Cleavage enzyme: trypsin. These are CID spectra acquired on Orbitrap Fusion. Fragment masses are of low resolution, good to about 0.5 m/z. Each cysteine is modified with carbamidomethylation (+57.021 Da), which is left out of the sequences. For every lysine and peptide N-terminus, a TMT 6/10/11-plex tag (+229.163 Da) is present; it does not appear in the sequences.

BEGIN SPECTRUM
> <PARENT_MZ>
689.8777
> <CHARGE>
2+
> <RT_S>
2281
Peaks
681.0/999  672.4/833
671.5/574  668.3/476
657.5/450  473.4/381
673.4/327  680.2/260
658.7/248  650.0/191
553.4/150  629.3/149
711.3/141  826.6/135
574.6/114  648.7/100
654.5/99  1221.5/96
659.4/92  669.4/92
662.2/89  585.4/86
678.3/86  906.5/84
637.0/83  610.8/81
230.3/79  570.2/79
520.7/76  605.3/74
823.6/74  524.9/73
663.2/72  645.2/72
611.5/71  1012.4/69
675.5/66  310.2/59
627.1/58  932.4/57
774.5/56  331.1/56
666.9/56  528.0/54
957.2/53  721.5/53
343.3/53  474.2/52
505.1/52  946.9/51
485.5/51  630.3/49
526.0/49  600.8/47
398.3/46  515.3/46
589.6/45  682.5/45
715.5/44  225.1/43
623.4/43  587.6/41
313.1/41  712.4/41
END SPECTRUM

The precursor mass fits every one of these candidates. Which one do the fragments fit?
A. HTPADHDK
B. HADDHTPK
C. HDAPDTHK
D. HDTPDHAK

(B)
Series b and y, matched ions: 1 for A, 8 for B, 4 for C and 4 for D.

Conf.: 98%
Annotated peaks: 681.0 -> p-H2O 2+ | 668.3 -> b4 | 473.4 -> y2 | 553.4 -> b3 | 711.3 -> y4 | 826.6 -> y5 | 574.6 -> y3 | 669.4 -> b4 isotope | 906.5 -> b6 | 474.2 -> y2 isotope | 712.4 -> y4 isotope